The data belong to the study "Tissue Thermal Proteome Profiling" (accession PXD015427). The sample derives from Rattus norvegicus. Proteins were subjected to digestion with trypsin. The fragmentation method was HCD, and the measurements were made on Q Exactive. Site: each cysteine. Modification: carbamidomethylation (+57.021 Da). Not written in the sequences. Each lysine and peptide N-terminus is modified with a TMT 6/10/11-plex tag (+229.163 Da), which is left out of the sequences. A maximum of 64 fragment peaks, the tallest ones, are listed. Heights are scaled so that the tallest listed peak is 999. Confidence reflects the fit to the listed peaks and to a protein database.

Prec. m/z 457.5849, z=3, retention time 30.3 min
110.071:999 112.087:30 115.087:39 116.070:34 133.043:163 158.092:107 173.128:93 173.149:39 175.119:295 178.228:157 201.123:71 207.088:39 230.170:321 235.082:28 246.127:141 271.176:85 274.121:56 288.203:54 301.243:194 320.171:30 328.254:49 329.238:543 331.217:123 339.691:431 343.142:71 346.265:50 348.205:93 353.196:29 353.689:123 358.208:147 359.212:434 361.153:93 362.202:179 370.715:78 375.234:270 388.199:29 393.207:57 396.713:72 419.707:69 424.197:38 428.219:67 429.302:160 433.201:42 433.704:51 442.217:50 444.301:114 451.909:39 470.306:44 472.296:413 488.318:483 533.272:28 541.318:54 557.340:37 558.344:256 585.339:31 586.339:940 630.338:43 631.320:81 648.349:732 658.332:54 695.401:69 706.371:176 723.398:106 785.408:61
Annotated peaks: y1 +R at 175.119, y2 +L at 288.203, y3 +S at 375.234, y4 +L at 488.318, y5 +C at 648.349, y6 +H at 785.408, y6++ at 393.207, b1 +E at 359.212, b2 +L at 472.296, b3 +N at 586.339, b4 +H at 723.398, b4++ at 362.202, b5++ +C at 442.217, y1-NH3 at 158.092, y2-NH3 at 271.176, y3-NH3 at 358.208, y4-H2O at 470.306, y5-H2O at 630.338, y5-NH3 at 631.320, b4-NH3 at 706.371, b4-H2O++ at 353.196, b4-NH3++ at 353.689, b5-NH3++ at 433.704, b7-H2O++ at 533.272, a1 at 331.217, a2 at 444.301, a3 at 558.344, a4 at 695.401, precursor-NH3+++ at 451.909, LS-CO internal at 173.128, LS internal at 201.123, CL-CO internal at 246.127, CL internal at 274.121, CLS-H2O internal at 343.142, CLS internal at 361.153, H immonium at 110.071, R-NH3 immonium at 112.087, C(cam) immonium at 133.043, tag ion at 230.170
Possible sequences:
1) ELNHCLSLR (prob. 0.99)
Theoretical neutral mass: 1369.7339 Da; Explained intensity: 76%; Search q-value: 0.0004; Observed mass: 1369.733 Da